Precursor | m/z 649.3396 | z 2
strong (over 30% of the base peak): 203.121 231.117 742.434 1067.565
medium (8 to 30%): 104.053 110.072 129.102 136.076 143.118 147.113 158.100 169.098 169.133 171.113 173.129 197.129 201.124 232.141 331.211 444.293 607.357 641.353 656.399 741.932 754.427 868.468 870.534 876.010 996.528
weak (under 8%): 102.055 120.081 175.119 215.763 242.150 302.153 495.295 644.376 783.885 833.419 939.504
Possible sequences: {"MVAGANFYIVGR": "high, 99%"}
Calculated mass: 1296.6649 Da
Precursor error: -0.2 ppm
Intensity explained: 61%
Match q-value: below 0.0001
Protein: Bifunctional 3'-phosphoadenosine 5'-phosphosulfate synthase 1 (Papss1, Q60967)
Position in protein: 511-522
Measured neutral mass: 1296.665 Da
Residues the ladder does not order: M1-V2
Peak assignments: 203.121 is a2; 1067.565 is y10; 231.117 is b2; 996.528 is y9; 607.357 is y5; 868.468 is y7; 104.053 is imm M; 143.118 is int. VA-CO; 136.076 is imm Y; 754.427 is y6; 232.141 is y2; 171.113 is int. VA; 444.293 is y4; 331.211 is y3; 175.119 is y1; 120.081 is imm F; 939.504 is y8; 302.153 is b3

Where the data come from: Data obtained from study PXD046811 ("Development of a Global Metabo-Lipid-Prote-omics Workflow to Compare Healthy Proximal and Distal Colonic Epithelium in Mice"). Material from Mus musculus was analysed. MTBE/MeOH/NH4Cl extraction; protein pellet lysed in urea, reduced, alkylated, trypsin digested, C18 desalted; nanoLC Q Exactive HF-X, DDA, positive mode. Sample details: genotype: wild type; health: healthy. Protease for the digest: trypsin. Run on Q Exactive HF-X, fragmented with HCD.